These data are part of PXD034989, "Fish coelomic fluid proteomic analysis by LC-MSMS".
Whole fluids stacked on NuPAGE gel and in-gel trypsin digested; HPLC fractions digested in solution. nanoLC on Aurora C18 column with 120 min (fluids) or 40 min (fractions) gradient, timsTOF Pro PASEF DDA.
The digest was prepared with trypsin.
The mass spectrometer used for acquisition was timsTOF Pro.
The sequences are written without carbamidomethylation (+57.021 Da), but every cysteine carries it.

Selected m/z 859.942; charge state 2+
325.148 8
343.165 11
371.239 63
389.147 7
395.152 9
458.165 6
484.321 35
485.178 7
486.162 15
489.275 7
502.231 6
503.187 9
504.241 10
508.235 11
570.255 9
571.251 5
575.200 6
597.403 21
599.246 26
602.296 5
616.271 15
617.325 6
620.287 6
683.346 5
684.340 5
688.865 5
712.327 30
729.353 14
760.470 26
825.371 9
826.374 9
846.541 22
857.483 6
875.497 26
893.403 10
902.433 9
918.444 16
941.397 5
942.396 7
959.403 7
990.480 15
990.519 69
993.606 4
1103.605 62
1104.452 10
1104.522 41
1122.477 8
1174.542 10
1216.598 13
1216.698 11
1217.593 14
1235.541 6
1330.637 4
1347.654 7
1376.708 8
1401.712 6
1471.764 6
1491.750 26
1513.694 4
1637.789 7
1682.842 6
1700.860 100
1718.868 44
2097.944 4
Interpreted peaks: 990.519 [y8], 371.239 [y3], 1103.605 [y9], 1718.868 [parent], 484.321 [y4], 712.327 [b6-NH3], 599.246 [b5-NH3], 875.497 [y7], 1491.750 [y12], 760.470 [y6], 597.403 [y5], 486.162 [b4-NH3], 616.271 [b5], 729.353 [b6], 1216.698 [y10], 343.165 [b3], 1104.452 [b9-H2O], 826.374 [b7-H2O], 503.187 [b4], 325.148 [b3-H2O], 1122.477 [b9], 1376.708 [y11], 389.147 [int. DCL], 485.178 [b4-H2O], 942.396 [b8-NH3], 959.403 [b8], 857.483 [y7-H2O], 1235.541 [b10], 502.231 [int. DCLL], 688.865 [y11++], 941.397 [b8-H2O], 1330.637 [b11-H2O]
ID: QVDCLLDDYIIPVR
Posterior probability: 99%
Elemental formula: C76H123N19O24S
Intensity explained: 61%
Protein: Kininogen 1 (kng1, A0A8C9YWN3)
Observed mass: 1717.869 Da